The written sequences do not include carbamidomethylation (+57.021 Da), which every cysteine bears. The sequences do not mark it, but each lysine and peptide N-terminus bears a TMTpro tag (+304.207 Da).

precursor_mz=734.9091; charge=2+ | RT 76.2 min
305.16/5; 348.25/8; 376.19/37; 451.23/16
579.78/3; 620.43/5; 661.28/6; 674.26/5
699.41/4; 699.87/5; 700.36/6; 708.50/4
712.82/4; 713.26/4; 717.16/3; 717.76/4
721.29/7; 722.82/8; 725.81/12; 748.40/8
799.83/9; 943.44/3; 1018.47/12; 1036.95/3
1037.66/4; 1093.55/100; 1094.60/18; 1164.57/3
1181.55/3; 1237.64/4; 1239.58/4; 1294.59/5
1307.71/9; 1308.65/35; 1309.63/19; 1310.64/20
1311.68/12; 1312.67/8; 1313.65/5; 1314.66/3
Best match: APFTPAEYIR
P(correct): 99%
Modified residues: only the fixed ones | Formula: C63[13C]7H106N14[15N]2O18 | Calculated monoisotopic mass: 1467.8047 Da | Mass error: -0.7 ppm | Matched intensity: 54% | Bond coverage: 6 of 9 | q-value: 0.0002 | Protein: Uncharacterized protein (KY5_2769c, A0A291Q8H1)
Fragment ions:
451.23  y(3)
748.40  y(6)
1093.55  y(9)
376.19  b(1)
620.43  b(3)
721.29  b(4)
1018.47  b(7)
1181.55  b(8)
1294.59  b(9)
1164.57  b(8)-NH3
348.25  a(1)
725.81  precursor-H2O^2+
1094.60  y(9) isotope

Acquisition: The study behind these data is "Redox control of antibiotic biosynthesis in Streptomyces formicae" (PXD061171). Species sampled: Streptomyces formicae. Recorded for this sample: material: whole-cell biomass; medium: SFM agar; time: 5 days growth. Proteins were subjected to digestion with trypsin. The measurements used Orbitrap Eclipse as the mass spectrometer and CID for fragmentation. Fragments were measured at unit resolution, so match them within 0.5 m/z.